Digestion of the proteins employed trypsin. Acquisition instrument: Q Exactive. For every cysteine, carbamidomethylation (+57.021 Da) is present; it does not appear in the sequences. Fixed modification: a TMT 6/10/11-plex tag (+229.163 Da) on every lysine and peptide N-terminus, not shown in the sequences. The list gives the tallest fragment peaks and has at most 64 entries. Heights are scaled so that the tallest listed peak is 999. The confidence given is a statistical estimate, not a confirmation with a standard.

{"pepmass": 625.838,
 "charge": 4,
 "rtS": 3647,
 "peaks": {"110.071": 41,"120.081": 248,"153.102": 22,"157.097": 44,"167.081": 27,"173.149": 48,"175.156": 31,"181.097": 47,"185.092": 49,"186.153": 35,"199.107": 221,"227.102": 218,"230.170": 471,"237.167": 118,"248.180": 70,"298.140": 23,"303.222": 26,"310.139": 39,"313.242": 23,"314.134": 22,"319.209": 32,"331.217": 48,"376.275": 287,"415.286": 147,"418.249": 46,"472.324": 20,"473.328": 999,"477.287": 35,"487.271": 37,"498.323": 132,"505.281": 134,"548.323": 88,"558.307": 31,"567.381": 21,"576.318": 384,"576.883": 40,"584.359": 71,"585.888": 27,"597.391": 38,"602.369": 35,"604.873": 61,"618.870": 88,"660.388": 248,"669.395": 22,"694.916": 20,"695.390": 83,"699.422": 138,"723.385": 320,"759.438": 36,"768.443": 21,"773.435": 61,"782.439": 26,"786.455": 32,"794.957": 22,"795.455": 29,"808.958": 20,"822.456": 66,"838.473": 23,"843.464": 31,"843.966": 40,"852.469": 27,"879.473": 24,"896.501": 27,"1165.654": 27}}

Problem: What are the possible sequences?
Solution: TSSAFVGKT(ph)PEASPEPK
Certainty: good, 95%

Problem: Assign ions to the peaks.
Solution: {"Imm-F": 120.081, "VG internal": 157.097, "SP-H2O internal": 167.081, "SP internal": 185.092, "PE-CO internal": 199.107, "PE internal": 227.102, "cleaved tag": 230.170, "y2^2": 237.167, "PEA internal": 298.140, "a1": 303.222, "SPE internal": 314.134, "b1": 331.217, "y1": 376.275, "GK internal": 415.286, "b2": 418.249, "y2": 473.328, "a3": 477.287, "b3-H2O": 487.271, "b3": 505.281, "a4": 548.323, "b4-H2O": 558.307, "b4": 576.318, "y3-H2O": 584.359, "y3": 602.369, "b8^2": 618.870, "b9-H3PO4^2": 660.388, "a5": 695.390, "y4": 699.422, "b5": 723.385, "y5-H2O": 768.443, "b11-H3PO4^2": 773.435, "y5": 786.455, "b12-H3PO4^2": 808.958, "b6": 822.456, "b13-H3PO4^2": 852.469, "b7": 879.473}